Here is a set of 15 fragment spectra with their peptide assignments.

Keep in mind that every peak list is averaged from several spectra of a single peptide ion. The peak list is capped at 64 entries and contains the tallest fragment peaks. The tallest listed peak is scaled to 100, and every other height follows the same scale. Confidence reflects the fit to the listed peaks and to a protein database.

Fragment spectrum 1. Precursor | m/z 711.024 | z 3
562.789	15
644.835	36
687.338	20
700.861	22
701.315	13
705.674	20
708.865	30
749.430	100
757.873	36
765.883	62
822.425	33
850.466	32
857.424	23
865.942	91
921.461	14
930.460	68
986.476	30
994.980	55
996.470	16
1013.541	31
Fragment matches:
749.430: y6
1013.541: y8 +YT
644.835: y10++ +FQ
708.865: y11++ +Q
765.883: y12++ +N
822.425: y13++ +L
865.942: y14++ +S
930.460: y15++ +E
994.980: y16++ +E
687.338: y17+++ +A
562.789: y9-NH3++
857.424: y14-NH3++
921.461: y15-H2O++
986.476: y16-NH3++
Leading candidate: AAEESLNQFQYTPQHLVR, probability 0.99

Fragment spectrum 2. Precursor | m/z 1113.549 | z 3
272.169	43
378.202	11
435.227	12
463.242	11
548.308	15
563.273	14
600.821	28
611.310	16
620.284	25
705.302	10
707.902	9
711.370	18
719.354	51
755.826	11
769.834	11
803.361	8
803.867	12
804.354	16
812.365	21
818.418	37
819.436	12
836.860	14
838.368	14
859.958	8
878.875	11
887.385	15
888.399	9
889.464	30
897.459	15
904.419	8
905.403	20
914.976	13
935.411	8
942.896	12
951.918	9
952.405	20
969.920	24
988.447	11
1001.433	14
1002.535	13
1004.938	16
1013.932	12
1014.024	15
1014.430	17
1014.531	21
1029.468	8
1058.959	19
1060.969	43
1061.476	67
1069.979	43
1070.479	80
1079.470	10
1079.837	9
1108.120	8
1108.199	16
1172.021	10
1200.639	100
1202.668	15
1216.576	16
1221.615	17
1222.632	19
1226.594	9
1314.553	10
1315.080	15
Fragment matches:
378.202: y4
563.273: y6 +GQ
620.284: y7 +G
719.354: y8 +V
818.418: y9 +V
889.464: y10 +A
1002.535: y11 +I
1200.639: y13 +PT
600.821: y13++
914.976: y18++
1014.024: y20++ +PT
705.302: b15++
755.826: b16++ +T
812.365: b17++ +L
905.403: b18++ +W
969.920: b19++ +E
1069.979: b21++ +SL
803.361: b17-H2O++
1060.969: b21-H2O++
1216.576: b24-H2O++
803.867: b17-H2O++ isotope
1014.531: y20++ isotope
1061.476: b21-H2O++ isotope
1070.479: b21++ isotope
Leading candidate: AC(cam)TALGDHGGGSDLPTLWESLPTIAVVGGQSSGK, probability 0.90

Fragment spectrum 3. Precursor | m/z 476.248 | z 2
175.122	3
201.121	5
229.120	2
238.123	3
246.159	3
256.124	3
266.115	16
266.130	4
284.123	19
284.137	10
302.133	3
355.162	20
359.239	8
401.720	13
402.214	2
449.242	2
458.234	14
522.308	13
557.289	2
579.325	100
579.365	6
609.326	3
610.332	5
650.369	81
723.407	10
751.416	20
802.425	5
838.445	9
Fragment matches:
175.122: y1 +R
246.159: y2 +A
359.239: y3 +L
522.308: y4 +Y
579.325: y5 +G
650.369: y6 +A
751.416: y7 +T
838.445: y8 +S
302.133: b3 +(ac)-AST
284.123: b3-H2O
355.162: b4-H2O
Leading candidate: (ac)-ASTAGYLAR, probability 0.99

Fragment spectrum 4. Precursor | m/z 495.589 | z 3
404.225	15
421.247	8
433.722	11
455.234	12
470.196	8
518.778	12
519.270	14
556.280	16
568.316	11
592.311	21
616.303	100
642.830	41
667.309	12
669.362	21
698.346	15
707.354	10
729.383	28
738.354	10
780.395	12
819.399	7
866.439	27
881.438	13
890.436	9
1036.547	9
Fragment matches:
404.225: y3 +WAK
616.303: y5 +PD
729.383: y6 +I
866.439: y7 +H
433.722: y7++
1036.547: y9 +GI
518.778: y9++
592.311: y10++ +F
642.830: y11++ +T
707.354: y12++ +E
698.346: y12-H2O++
738.354: b7-H2O
421.247: internal GIHI
455.234: internal FGIH
470.196: internal PDWA
Leading candidate: AETFGIHIPDWAK, probability 0.99

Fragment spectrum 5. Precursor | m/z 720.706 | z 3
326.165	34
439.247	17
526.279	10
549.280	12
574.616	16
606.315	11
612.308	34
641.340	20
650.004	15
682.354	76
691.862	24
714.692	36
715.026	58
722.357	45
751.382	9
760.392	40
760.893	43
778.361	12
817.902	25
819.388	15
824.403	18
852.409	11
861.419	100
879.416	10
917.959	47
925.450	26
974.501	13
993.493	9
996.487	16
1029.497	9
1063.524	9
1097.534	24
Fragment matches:
549.280: y10++
641.340: y12++ +AL
691.862: y13++ +T
760.392: y14++ +H
817.902: y15++ +D
861.419: y16++ +S
917.959: y17++ +I
612.308: y17+++
974.501: y18++ +I
650.004: y18+++
682.354: y19+++ +P
326.165: b3 +DPI
439.247: b4 +I
526.279: b5 +S
778.361: b7 +DH
879.416: b8 +T
1063.524: b10 +AL
993.493: b19++
751.382: y14-H2O++
852.409: y16-H2O++
714.692: precursor-H2O+++
715.026: precursor-NH3+++
760.893: y14++ isotope
Leading candidate: DPIISDHTALPVEASARPDR, probability 0.90

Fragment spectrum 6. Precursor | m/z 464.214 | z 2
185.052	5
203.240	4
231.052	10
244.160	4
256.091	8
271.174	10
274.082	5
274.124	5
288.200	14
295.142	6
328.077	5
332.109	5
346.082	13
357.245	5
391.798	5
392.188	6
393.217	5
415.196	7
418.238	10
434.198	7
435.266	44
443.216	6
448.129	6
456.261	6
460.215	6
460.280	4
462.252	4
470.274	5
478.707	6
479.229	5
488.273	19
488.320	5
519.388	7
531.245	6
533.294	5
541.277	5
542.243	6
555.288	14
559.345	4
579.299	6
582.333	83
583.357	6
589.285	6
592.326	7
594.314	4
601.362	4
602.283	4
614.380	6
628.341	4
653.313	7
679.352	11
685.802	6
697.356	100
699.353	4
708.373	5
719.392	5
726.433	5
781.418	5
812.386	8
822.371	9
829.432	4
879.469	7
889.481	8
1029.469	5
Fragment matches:
288.200: y2 +LR
435.266: y3 +F
582.333: y4 +F
697.356: y5 +D
812.386: y6 +D
346.082: b3 +DDD
271.174: y2-NH3
418.238: y3-NH3
679.352: y5-H2O
328.077: b3-H2O
295.142: internal FF
Leading candidate: DDDFFLR, probability 0.99

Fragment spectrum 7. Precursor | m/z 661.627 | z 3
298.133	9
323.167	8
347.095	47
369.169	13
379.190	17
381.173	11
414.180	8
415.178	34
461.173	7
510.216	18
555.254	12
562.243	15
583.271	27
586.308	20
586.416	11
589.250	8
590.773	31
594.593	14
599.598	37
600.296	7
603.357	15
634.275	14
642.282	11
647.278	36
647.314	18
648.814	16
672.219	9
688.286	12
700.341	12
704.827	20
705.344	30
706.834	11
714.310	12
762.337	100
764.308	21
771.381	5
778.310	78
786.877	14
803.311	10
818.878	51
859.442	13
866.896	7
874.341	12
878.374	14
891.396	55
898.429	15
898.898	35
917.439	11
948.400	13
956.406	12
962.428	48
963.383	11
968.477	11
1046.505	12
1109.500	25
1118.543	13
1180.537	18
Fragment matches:
381.173: y3 +M(ox)SK
510.216: y4 +E
647.278: y5 +H
778.310: y6 +M
891.396: y7 +I
962.428: y8 +A
1109.500: y9 +F
555.254: y9++
1180.537: y10 +A
590.773: y10++
647.314: y11++ +L
704.827: y12++ +D
762.337: y13++ +D
818.878: y14++ +L
898.898: y15++ +C(cam)
599.598: y15+++
956.406: y16++ +D
347.095: b3 +ADC(cam)
803.311: b7
874.341: b8 +A
583.271: y5-CH4SO
714.310: y6-CH4SO
898.429: y8-CH4SO
786.877: y14-CH4SO++
866.896: y15-CH4SO++
672.219: b6-H2O
415.178: internal DDLA
Leading candidate: ADC(cam)LDDLAFAIMHEM(ox)SK, probability 0.99

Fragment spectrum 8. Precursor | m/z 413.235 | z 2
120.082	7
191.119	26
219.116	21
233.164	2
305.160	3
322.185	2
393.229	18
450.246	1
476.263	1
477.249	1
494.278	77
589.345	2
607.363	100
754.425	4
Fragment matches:
393.229: y3 +AFR
494.278: y4 +T
607.363: y5 +I
754.425: y6 +F
219.116: b2 +AF
305.160: y2-NH3
476.263: y4-H2O
477.249: y4-NH3
589.345: y5-H2O
191.119: a2
120.082: imm F
Leading candidate: AFITAFR, probability 0.99

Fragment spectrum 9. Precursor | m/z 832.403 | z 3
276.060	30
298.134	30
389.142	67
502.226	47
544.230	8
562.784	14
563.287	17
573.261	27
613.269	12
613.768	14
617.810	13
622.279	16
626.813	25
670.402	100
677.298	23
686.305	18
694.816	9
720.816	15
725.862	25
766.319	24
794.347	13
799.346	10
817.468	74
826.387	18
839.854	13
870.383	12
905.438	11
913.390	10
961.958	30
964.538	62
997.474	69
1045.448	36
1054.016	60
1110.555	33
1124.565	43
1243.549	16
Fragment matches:
670.402: y6
817.468: y7 +F
964.538: y8 +F
1124.565: y9 +C(cam)
562.784: y9++
626.813: y10++ +Q
725.862: y12++ +PT
961.958: y16++
997.474: y17++ +A
1054.016: y18++ +L
1110.555: y19++ +L
276.060: b2 +DC(cam)
389.142: b3 +L
502.226: b4 +L
573.261: b5 +A
1045.448: b9
1243.549: b11 +PT
622.279: b11++
686.305: b12++ +Q
766.319: b13++ +C(cam)
839.854: b14++ +F
913.390: b15++ +F
617.810: y10-H2O++
613.269: b11-H2O++
613.768: b11-NH3++
677.298: b12-H2O++
826.387: precursor-H2O+++
298.134: internal PAE
563.287: y9++ isotope
Leading candidate: DC(cam)LLANKDDPTQC(cam)FFPAELIK, probability 0.99

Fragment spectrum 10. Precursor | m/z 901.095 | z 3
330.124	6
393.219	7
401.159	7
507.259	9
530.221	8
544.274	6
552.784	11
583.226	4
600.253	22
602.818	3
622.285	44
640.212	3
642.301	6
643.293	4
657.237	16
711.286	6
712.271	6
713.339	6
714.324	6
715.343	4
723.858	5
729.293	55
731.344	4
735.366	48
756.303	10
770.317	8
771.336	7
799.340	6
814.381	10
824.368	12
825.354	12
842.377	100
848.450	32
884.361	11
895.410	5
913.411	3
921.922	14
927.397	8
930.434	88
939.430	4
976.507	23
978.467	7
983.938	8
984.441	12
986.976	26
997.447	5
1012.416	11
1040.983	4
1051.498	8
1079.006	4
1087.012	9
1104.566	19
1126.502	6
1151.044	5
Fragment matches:
393.219: y3 +FAR
507.259: y4 +N
622.285: y5 +D
735.366: y6 +I
848.450: y7 +L
976.507: y8 +Q
1104.566: y9 +Q
552.784: y9++
723.858: y12++ +QDV
930.434: y16++
986.976: y17++ +L
1051.498: y18++ +E
1087.012: y19++ +A
1151.044: y20++ +Q
330.124: b3 +AEE
401.159: b4 +A
600.253: b6 +QA
729.293: b7 +E
842.377: b8 +L
939.430: b9 +P
544.274: y9-NH3++
715.343: y12-NH3++
921.922: y16-NH3++
978.467: y17-NH3++
583.226: b6-NH3
711.286: b7-H2O
712.271: b7-NH3
824.368: b8-H2O
825.354: b8-NH3
814.381: a8
895.410: precursor-NH3+++
657.237: internal PDSNQD
Leading candidate: AEEAQAELPDSNQDVQQLIDNFAR, probability 0.99

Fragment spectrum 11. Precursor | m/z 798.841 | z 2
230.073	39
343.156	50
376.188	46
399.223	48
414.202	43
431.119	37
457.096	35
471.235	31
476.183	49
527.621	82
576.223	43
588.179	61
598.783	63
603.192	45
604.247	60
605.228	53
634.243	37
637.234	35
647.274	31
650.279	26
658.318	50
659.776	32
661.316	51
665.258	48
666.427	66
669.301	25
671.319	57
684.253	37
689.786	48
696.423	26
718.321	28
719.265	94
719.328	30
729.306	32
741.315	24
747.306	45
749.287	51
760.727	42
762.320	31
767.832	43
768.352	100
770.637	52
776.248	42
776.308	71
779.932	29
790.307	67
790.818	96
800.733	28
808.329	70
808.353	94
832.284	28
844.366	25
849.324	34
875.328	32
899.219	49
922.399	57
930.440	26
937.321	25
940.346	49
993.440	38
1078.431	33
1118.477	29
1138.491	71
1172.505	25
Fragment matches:
376.188: y4
661.316: y7 +PST
808.353: y8 +M(ox)
922.399: y9 +N
993.440: y10 +A
741.315: y14++
230.073: b2 +DN
343.156: b3 +L
604.247: b5 +C(cam)T
790.307: precursor-NH3++
790.818: precursor-NH3++ isotope
Leading candidate: DNLC(cam)TANM(ox)PSTGGSR, probability 0.99

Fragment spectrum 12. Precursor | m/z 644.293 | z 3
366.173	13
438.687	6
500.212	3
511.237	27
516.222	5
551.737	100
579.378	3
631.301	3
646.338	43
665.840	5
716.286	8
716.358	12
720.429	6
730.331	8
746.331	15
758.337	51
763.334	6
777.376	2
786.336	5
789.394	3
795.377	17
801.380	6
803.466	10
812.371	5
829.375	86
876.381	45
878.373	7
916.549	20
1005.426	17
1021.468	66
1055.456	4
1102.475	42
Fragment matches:
716.358: y6
876.381: y7 +C(cam)
438.687: y7++
1005.426: y8 +E
1102.475: y9 +P
551.737: y9++
516.222: b5
758.337: b7 +EL
829.375: b8 +A
1055.456: b10 +PE
878.373: y15-NH3++
801.380: a8
Leading candidate: ASHYGELAPEC(cam)ASTYFK, probability 0.90

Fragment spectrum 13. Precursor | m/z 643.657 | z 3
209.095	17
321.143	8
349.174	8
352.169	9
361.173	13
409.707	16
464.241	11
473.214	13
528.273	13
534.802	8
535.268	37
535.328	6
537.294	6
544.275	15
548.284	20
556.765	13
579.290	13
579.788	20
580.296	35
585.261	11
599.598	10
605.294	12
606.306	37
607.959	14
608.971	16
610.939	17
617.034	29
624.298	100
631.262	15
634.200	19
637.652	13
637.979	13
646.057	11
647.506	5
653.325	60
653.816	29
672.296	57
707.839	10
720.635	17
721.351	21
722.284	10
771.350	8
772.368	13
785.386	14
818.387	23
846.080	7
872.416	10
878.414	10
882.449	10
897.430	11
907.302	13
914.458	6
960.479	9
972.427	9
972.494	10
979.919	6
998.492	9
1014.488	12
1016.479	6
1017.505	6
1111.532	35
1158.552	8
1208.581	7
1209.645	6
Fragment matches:
361.173: y3 +ADR
585.261: y5 +SH
672.296: y6 +S
771.350: y7 +V
1014.488: y10 +TAA
1111.532: y11 +P
1208.581: y12 +P
653.325: y13++ +P
537.294: b5
624.298: b6 +S
721.351: b7 +P
818.387: b8 +P
409.707: b8++
1016.479: b10 +PT
544.275: b11++ +A
1158.552: b12 +A
579.788: b12++
772.368: y16-NH3++
352.169: b3-NH3
606.306: b6-H2O
897.430: b9-H2O
998.492: b10-H2O
535.268: b11-H2O++
707.839: b15-NH3++
637.652: precursor-H2O+++
637.979: precursor-NH3+++
464.241: internal PPPTA
653.816: y13++ isotope
Leading candidate: DRPAPSPPPTAAVSSHADR, probability 0.99

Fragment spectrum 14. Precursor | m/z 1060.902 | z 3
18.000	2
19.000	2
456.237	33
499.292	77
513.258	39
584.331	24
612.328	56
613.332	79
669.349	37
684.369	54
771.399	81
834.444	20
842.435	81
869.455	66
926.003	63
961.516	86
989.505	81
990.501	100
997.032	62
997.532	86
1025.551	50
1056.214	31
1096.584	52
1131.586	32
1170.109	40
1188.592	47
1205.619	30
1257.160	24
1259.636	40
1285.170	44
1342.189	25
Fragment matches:
499.292: y5
613.332: y6 +N
684.369: y7 +A
771.399: y8 +S
842.435: y9 +A
989.505: y10 +F
1131.586: y12 +AA
1188.592: y13 +G
1259.636: y14 +A
1285.170: y27++
456.237: b5
513.258: b6 +G
612.328: b7 +V
669.349: b8 +G
869.455: b18++
926.003: b19++ +L
961.516: b20++ +A
997.032: b21++ +A
1025.551: b22++ +G
1096.584: b24++ +AA
1170.109: b25++ +F
1205.619: b26++ +A
584.331: a7
990.501: y10 isotope
997.532: b21++ isotope
Leading candidate: AAEALGVGPVHLVLHDSALAAGAAFASANPGAVR, probability 0.90

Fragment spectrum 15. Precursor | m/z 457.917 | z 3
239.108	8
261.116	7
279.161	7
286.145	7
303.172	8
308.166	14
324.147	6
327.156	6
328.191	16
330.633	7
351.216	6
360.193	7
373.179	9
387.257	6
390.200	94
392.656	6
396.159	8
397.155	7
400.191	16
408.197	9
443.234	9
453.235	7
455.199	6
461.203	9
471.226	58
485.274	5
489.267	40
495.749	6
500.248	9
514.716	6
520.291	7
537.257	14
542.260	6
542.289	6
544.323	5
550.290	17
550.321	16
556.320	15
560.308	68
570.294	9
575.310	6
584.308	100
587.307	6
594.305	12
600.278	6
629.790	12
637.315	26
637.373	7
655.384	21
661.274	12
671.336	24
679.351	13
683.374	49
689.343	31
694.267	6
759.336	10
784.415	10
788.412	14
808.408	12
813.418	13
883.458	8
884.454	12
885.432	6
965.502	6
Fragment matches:
303.172: y2 +QR
390.200: y3 +S
489.267: y4 +V
560.308: y5 +A
689.343: y6 +E
788.412: y7 +V
308.166: b3 +AVH
471.226: b4 +Y
584.308: b5 +L
683.374: b6 +V
883.458: b8 +EA
286.145: y2-NH3
373.179: y3-NH3
542.289: y5-H2O
671.336: y6-H2O
443.234: a4
556.320: a5
655.384: a6
400.191: internal VHY
Leading candidate: AVHYLVEAVSQR, probability 0.99

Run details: The sample was sourced from Zea mays. Note that fragmentation was by CID.